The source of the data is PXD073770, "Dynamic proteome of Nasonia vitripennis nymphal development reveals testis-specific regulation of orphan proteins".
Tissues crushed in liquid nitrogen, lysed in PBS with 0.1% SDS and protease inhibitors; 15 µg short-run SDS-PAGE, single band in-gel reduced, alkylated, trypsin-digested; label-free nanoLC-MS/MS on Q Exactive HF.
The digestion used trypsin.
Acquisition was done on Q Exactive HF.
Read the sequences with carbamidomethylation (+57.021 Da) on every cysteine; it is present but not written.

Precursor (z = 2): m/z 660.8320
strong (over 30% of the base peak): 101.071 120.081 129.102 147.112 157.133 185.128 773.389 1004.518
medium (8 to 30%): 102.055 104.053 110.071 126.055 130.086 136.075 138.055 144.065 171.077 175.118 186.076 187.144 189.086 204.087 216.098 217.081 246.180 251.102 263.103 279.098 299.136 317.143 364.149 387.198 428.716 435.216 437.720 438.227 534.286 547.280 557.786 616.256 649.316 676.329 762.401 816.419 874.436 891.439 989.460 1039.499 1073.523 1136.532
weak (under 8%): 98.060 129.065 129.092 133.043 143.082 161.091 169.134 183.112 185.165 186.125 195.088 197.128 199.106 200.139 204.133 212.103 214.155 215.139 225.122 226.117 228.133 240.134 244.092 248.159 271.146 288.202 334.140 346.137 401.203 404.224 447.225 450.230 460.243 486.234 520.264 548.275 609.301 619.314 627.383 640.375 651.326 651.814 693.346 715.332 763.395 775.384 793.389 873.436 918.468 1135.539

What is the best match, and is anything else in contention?
- LAFDTPGSQTQR [high]

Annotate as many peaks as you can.
773.389 -> y7; 120.081 -> immonium F; 185.128 -> b2; 157.133 -> a2; 101.071 -> immonium Q; 874.436 -> y8; 989.460 -> y9; 387.198 -> y7(2+); 175.118 -> y1; 1136.532 -> y10; 299.136 -> internal-SQT-H2O; 364.149 -> internal-FDT; 676.329 -> y6; 437.720 -> y8(2+); 317.143 -> internal-SQT; 428.716 -> y8-H2O(2+); 548.275 -> b5; 486.234 -> y9-H2O(2+); 447.225 -> b4; 334.140 -> internal-AFD; 404.224 -> y3; 346.137 -> internal-FDT-H2O; 619.314 -> y5

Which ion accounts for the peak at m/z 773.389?
The ion y7 gives the peak at m/z 773.389; it corresponds to the last 7 residues (PGSQTQR), charge 1+.

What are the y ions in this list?
y1, y3, y5, y6, y7, y8, y9 and y10.

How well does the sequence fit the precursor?
By calculation the m/z is 660.8308, which means an error of +1.9 ppm.